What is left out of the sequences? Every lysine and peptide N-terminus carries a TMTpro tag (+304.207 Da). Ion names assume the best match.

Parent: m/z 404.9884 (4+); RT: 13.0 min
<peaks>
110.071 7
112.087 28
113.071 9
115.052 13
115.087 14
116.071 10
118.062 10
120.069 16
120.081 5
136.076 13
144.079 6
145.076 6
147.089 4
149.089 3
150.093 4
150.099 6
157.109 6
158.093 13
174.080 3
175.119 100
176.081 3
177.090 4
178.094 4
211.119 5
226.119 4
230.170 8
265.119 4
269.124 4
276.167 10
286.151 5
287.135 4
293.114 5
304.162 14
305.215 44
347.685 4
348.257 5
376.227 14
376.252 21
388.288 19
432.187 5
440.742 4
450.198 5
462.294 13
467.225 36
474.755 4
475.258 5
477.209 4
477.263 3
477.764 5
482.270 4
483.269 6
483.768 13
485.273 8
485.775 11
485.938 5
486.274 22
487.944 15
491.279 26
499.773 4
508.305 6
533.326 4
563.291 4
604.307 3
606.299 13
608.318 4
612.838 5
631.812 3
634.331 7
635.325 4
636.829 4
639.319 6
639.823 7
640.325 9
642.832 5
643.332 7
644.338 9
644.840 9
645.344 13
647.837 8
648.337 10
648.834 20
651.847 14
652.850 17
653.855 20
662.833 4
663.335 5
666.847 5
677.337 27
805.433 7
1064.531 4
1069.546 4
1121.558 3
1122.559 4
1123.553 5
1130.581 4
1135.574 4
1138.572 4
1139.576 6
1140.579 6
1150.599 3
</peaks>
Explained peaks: 175.119 = y1 | 304.162 = y2 | 467.225 = y3 | 347.685 = y5++ | 376.227 = y6+++ | 376.252 = b1 | 491.279 = b2 | 462.294 = b3++ | 157.109 = y1-H2O | 158.093 = y1-NH3 | 286.151 = y2-H2O | 287.135 = y2-NH3 | 450.198 = y3-NH3 | 606.299 = y4-NH3 | 677.337 = y5-NH3 | 612.838 = y7-NH3++ | 348.257 = a1 | 112.087 = imm. R-NH3 | 136.076 = imm. Y | 305.215 = cleaved tag
Assignment: ADKARYER, probability 99%
Theoretical neutral mass: 1615.9291 Da
Precursor error: -2.9 ppm
Intensity explained: 41%
Order not fixed by the main ion series: A4-R5

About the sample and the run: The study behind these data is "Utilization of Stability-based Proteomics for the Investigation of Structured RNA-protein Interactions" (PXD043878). Organism: Homo sapiens. Recorded for this sample: strain: LNCaP; material: nuclear lysate. Proteolytic enzyme: trypsin. Acquisition: HCD on Orbitrap Exploris 480.